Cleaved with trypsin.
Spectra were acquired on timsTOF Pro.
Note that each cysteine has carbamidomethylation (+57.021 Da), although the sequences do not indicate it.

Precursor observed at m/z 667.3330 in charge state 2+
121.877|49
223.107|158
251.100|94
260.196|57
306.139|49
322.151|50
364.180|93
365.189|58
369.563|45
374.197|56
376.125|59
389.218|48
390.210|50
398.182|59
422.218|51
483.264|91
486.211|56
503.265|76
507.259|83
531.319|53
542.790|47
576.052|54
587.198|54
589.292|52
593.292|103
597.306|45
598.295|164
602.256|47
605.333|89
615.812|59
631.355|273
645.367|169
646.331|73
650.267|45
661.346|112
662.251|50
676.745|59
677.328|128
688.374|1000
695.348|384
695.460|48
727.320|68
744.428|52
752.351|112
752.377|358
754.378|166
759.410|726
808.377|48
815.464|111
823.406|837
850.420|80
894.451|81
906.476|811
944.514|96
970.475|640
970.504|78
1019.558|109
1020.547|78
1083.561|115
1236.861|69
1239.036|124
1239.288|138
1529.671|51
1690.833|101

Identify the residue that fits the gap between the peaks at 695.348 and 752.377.
Difference 57.029, in line with glycine (G) (residue mass 57.021).

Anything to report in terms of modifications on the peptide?
Yes. What should be reported: oxidation on M10.

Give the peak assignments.
223.11	a2
251.10	b2
322.15	y2
364.18	b3
389.22	internal-IFAG
598.30	y4
688.37	y6-CH4SO
695.35	y5
752.38	y6
759.41	y7-CH4SO
823.41	y7
906.48	y8-CH4SO
970.48	y8
1019.56	y9-CH4SO
1083.56	y9

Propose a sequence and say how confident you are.
#1 SYIFAGPIYM(+15.99)R	99%

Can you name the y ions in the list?
y2, y4, y5, y6, y7, y8 and y9.

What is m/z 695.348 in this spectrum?
Peak at m/z 695.348, assigned y5: the last 5 residues (PIYMR), charge 1+.

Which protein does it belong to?
Hemopexin (hpxb, A0A8D0ARE1, Sander lucioperca), residues 275 to 285.

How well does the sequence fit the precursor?
We calculate m/z 667.3341, so the error is -1.6 ppm.